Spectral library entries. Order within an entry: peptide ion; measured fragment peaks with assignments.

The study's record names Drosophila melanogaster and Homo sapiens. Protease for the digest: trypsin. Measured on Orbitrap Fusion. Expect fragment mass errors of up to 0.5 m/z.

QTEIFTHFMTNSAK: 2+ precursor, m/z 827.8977
819.13(1000) [prec-H2O²⁺]; 129.07(404) [y1-H2O]; 819.95(379); 664.08(250); 147.05(239) [y1]; 230.04(239) [b2]
355.10(239); 1183.35(221) [y10]; 935.25(220) [y8]; 187.01(217); 763.11(215); 764.34(212)
199.05(204); 832.95(203); 212.07(202) [b2-H2O]; 810.45(202); 243.05(198); 701.20(197)
798.12(197) [y7]; 771.36(190); 592.37(189) [y10²⁺]; 841.38(189); 175.02(187); 245.95(184)
1009.33(178); 719.21(176); 185.02(174); 227.14(173); 1036.31(173) [y9]; 331.12(172) [a3]
449.88(168); 835.13(158); 586.24(158); 209.06(157); 359.11(157) [b3]; 585.14(157)
611.19(156); 136.08(155); 1102.32(153); 226.14(148); 809.58(147); 651.05(147) [y6]
799.23(147); 519.98(145) [y5]; 818.13(144); 257.07(143); 260.24(143); 778.91(142)
690.89(140); 341.10(139) [b3-H2O]; 703.20(139) [b6-NH3]; 130.08(138); 658.03(138); 1011.43(138)
1082.21(137); 846.09(137); 910.95(136); 734.00(136); 473.05(135); 454.08(135) [b4-H2O]
844.05(135); 1101.42(134); 713.20(134) [y12²⁺]; 530.02(132)
Match confidence: 0.99

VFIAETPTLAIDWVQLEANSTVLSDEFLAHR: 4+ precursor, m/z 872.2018
993.19(1000); 695.29(871); 159.00(741) [immonium W]; 817.23(725); 844.89(711) [y15²⁺]; 900.59(705)
649.97(694); 622.15(667); 422.08(651); 901.60(593); 1015.42(549) [y18²⁺]; 247.06(534) [b2]
328.16(521); 957.43(481); 383.16(442) [y3]; 854.73(391); 215.06(381); 1087.38(375) [y9]
956.56(372); 686.22(358); 284.10(358); 974.26(355) [y8]; 694.33(351); 786.12(351)
799.20(345); 801.35(344); 727.87(342); 693.16(336); 936.20(330); 168.97(327)
704.13(321); 298.07(307); 643.19(306) [y5]; 1037.75(303); 1106.31(294); 1193.37(291)
560.02(287) [b5]; 120.16(286) [immonium F]; 965.48(286) [y17²⁺]; 887.28(282) [y7]; 772.29(280) [y6]; 411.15(276)
612.26(273); 1014.61(267); 687.85(265) [y12²⁺]; 975.33(264) [y8 M+1]; 361.01(263); 884.65(261)
535.93(252); 902.41(251); 946.40(240); 745.27(236); 219.10(230) [a2]; 496.15(227) [y4]
644.18(226); 199.00(222); 1108.43(220) [y19²⁺]; 821.21(217); 1194.29(217); 522.21(216) [b10²⁺]
243.05(215); 696.10(213); 227.02(205); 393.18(201)
Match confidence: 0.99

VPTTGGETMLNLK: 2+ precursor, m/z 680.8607
631.45(1000) [y12²⁺]; 1063.42(373) [y10]; 962.41(329) [y9]; 445.08(289); 1164.42(284) [y11]; 169.15(207) [a2]
613.42(202); 197.14(192) [b2]; 159.14(182); 1064.44(181) [y10 M+1]; 199.11(177); 564.44(174)
573.77(163) [y11-H2O²⁺]; 177.16(160); 523.52(146); 905.31(142) [y8]; 147.11(141) [y1]; 1165.42(140) [y11 M+1]
171.15(138); 666.85(131); 702.44(129); 963.37(129) [y9 M+1]; 1046.40(128) [y10-NH3]; 719.38(115) [y6]
468.74(112); 374.24(111) [y3]; 129.13(104) [y1-H2O]; 622.42(100) [y12-H2O²⁺]; 282.12(95); 671.55(91) [prec-H2O²⁺]
672.36(84); 487.27(81) [y4]; 260.18(78) [y2]; 130.10(77); 298.17(76) [b3]; 1069.36(70)
609.35(70); 187.07(66); 274.12(66); 618.27(64) [y5]; 662.50(64); 565.26(63)
492.37(63); 136.10(63); 600.33(62) [y5-H2O]; 1047.43(59) [y10-NH3 M+1]; 524.35(58); 848.35(55) [y7]
653.52(55); 175.13(54); 120.11(52); 181.07(52); 658.84(52); 294.20(51)
357.17(51) [y3-NH3]; 381.18(50) [b4-H2O]; 384.16(50); 906.34(50) [y8 M+1]; 796.34(47); 435.61(45)
663.35(45); 670.29(43); 228.16(43); 720.41(43) [y6 M+1]
Match confidence: 0.99

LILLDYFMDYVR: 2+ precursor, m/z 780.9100
199.17(1000) [a2]; 227.09(827) [b2]; 1108.29(453) [y8]; 120.07(358) [immonium F]; 994.27(333); 683.32(327) [y5]
830.40(290) [y6]; 340.19(279) [b3]; 136.07(245) [immonium Y]; 342.11(245); 993.35(240) [y7]; 854.45(230)
129.07(227); 1222.54(226); 217.05(223); 130.03(217); 1109.26(215) [y8 M+1]; 295.09(213)
185.17(201); 175.09(196) [y1]; 455.36(194); 437.27(179) [y3]; 200.06(178); 187.14(175)
147.08(174); 159.01(170); 995.24(167); 458.24(160); 551.88(158); 684.29(158) [y5 M+1]
468.22(153); 310.14(153); 1071.77(149); 227.92(145); 723.51(143); 731.80(141)
669.29(140); 832.25(138); 642.25(136); 617.20(135); 1221.28(135); 275.89(134)
634.97(133); 587.38(131); 765.14(129); 700.95(129); 569.08(128); 571.05(126)
991.43(126) [b8-H2O]; 407.01(124); 726.09(124); 341.18(122); 370.08(119); 142.95(118)
242.10(117); 909.16(117); 260.99(117); 214.22(116); 362.75(114); 233.11(114)
747.89(113); 444.01(112); 689.64(112); 1003.76(112)
Match confidence: 0.99